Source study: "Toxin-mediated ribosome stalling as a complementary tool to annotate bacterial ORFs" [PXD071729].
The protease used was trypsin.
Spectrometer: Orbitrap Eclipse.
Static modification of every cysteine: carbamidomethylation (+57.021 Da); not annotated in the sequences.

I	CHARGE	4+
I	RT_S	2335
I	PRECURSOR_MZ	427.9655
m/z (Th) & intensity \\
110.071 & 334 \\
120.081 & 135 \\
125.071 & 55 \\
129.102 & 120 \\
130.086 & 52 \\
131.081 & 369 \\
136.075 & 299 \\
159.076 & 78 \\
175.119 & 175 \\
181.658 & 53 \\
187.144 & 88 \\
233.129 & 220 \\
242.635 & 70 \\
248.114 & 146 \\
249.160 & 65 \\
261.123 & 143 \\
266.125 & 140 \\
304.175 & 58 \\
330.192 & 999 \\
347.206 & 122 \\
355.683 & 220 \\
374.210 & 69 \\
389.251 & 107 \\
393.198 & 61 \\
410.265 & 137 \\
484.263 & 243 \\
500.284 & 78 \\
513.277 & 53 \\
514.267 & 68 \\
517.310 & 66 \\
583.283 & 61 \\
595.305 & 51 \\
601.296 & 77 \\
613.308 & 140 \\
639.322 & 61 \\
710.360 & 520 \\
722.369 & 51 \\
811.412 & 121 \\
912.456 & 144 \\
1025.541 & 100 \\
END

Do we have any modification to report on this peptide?
No, none.

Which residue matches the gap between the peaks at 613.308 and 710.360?
The residue mass of proline (P) is 97.053, which matches the gap of 97.052.

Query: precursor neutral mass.
(m/z − 1.00728) × 4 = 1707.833 Da.

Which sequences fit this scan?
1) SAGAHPYLTTPEHTAR | 99%

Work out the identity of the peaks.
110.071 is immonium H | 131.081 is a2 | 136.075 is immonium Y | 159.076 is b2 | 175.119 is y1 | 242.635 is y4²⁺ | 261.123 is b6²⁺ | 266.125 is internal GAH | 347.206 is y3 | 355.683 is y6²⁺ | 374.210 is internal PYL | 484.263 is y4 | 513.277 is y9²⁺ | 595.305 is y5-H2O | 613.308 is y5 | 710.360 is y6 | 811.412 is y7 | 912.456 is y8 | 1025.541 is y9

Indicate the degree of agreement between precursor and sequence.
Calculated m/z 427.9655 implies an error of 0.0 ppm.

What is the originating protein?
Conserved protein (Rv3463, I6X7D4), residues 152 to 167.

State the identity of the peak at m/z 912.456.
The annotation at m/z 912.456 is y8, which stands for the last 8 residues (TTPEHTAR), charge 1+.